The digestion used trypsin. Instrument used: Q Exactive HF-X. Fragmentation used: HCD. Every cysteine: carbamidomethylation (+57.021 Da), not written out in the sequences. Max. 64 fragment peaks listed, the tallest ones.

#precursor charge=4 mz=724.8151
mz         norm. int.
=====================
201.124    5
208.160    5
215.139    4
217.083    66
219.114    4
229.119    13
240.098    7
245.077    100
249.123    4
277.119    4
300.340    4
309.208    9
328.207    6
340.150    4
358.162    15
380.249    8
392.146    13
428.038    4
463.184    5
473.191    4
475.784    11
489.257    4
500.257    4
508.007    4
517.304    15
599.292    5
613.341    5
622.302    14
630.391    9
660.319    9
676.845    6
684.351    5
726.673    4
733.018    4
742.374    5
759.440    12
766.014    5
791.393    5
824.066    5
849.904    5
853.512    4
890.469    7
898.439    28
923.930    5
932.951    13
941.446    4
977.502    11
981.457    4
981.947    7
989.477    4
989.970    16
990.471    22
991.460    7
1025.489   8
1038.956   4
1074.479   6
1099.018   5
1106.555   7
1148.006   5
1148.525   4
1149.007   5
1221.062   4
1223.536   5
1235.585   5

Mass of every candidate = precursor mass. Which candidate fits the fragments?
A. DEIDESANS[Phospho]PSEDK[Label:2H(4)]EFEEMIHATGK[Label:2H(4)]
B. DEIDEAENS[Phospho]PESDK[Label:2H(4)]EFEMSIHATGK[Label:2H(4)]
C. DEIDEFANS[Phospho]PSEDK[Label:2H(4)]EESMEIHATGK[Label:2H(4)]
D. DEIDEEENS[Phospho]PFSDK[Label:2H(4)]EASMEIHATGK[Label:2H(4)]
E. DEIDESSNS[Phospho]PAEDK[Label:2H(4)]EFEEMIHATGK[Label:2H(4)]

Answer: C
For the b and y ions, the match counts are 10 for A, 11 for B, 22 for C, 13 for D and 10 for E.

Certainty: 0.99
Marked peaks:
* 201.124 = int. ID-CO
* 208.160 = y2
* 217.083 = a2
* 219.114 = int. FA
* 229.119 = int. ID
* 245.077 = b2
* 249.123 = int. EF-CO
* 277.119 = int. EF
* 309.208 = y3
* 340.150 = b3-H2O
* 358.162 = b3
* 380.249 = y4
* 392.146 = int. DEF
* 463.184 = int. DEFA
* 473.191 = b4
* 489.257 = y9 2+
* 517.304 = y5
* 599.292 = y16 3+
* 630.391 = y6
* 684.351 = y12 2+
* 759.440 = y7
* 849.904 = y15 2+
* 890.469 = y8
* 898.439 = y16 2+
* 932.951 = y17-H3PO4 2+
* 977.502 = y9
* 981.947 = y17 2+
* 989.970 = y18-H3PO4 2+
* 990.471 = y18-H3PO4 2+ 13C
* 1025.489 = y19-H3PO4 2+
* 1038.956 = y18 2+
* 1074.479 = y19 2+
* 1099.018 = y20-H3PO4 2+
* 1106.555 = y10
* 1148.006 = y20 2+
* 1221.062 = y22-H3PO4 2+
* 1235.585 = y11